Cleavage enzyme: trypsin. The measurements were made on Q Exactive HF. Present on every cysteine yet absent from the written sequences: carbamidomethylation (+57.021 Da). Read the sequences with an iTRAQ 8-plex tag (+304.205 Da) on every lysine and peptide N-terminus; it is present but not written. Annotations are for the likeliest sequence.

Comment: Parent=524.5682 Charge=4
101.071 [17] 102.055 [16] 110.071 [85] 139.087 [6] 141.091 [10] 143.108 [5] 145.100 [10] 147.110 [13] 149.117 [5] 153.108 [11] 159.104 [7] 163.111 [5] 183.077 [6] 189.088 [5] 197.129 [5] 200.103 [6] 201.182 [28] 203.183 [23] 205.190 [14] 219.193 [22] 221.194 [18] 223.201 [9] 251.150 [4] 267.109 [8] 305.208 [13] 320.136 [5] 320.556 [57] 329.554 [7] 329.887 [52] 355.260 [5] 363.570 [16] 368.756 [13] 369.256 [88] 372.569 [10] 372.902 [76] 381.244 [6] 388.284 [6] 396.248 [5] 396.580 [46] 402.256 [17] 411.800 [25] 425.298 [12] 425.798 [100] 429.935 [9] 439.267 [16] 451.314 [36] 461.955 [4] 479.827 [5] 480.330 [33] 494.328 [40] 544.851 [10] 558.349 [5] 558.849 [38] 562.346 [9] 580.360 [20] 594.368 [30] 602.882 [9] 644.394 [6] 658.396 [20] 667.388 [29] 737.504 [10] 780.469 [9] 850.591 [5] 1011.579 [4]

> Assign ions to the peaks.
  451.314 y1 +K
  580.360 y2 +E
  667.388 y3 +S
  780.469 y4 +L
  737.504 b1 +K
  369.256 b1^2
  850.591 b2 +L
  425.798 b2^2
  494.328 b3^2 +H
  329.887 b3^3
  558.849 b4^2 +E
  372.902 b4^3
  594.368 b5^2 +A
  396.580 b5^3
  658.396 b6^2 +Q
  439.267 b6^3
  562.346 y2-18
  200.103 internal-AQ
  251.150 internal-LH
  267.109 internal-HE
  101.071 Imm-Q
  102.055 Imm-E
  110.071 Imm-H
  305.208 intact tag

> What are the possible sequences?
{"KLHEAQLSEK": "almost certain, 99%"}